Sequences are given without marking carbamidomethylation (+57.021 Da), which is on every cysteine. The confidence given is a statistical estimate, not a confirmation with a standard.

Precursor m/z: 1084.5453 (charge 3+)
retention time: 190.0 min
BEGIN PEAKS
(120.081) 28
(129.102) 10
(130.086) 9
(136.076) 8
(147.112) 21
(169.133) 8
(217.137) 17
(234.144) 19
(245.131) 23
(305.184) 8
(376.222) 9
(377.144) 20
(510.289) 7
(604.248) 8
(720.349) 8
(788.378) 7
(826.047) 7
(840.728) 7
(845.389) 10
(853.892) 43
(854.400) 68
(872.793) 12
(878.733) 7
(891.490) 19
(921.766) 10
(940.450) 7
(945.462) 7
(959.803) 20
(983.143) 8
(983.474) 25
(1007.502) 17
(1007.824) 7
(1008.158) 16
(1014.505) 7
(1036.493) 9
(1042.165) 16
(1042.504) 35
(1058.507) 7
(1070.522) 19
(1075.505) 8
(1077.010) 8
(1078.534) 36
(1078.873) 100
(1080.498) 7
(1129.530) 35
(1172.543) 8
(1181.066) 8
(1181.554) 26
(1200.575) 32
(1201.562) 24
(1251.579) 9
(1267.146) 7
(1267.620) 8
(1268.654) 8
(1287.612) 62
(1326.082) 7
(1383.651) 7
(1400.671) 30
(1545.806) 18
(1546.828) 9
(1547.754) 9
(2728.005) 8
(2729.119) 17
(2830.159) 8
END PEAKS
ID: (ac)-KMVQKSLARLMFNDFLSASSDTQTSLYK
Est. probability: 0.85
Modified residues: acetylation on the N-terminus; Calculated monoisotopic mass: 3250.6366 Da; Precursor error: -6.9 ppm; Backbone bonds with an ion: 8 of 27; From protein: Hydroxymethylglutaryl-CoA synthase, mitochondrial (HMGCS2, P54868); Position in protein: 306-333; Taxon: Homo sapiens; Measured neutral mass: 3250.614 Da
Peak identities: 1078.873 is precursor-17^3; 1287.612 is y12; 1078.534 is precursor-18^3; 1129.530 is y10; 1042.504 is y9; 1200.575 is y11; 1400.671 is y13; 120.081 is F immonium; 147.112 is y1; 377.144 is FND internal; 129.102 is y1-18; 1547.754 is y14; 130.086 is y1-17; 136.076 is Y immonium; 1075.505 is y19-18^2; 510.289 is y4; 1383.651 is y13-17

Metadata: Organism: Homo sapiens. Sample conditions: method: Q Exactive, LC-MS/MS. Ion dissociation was performed by HCD.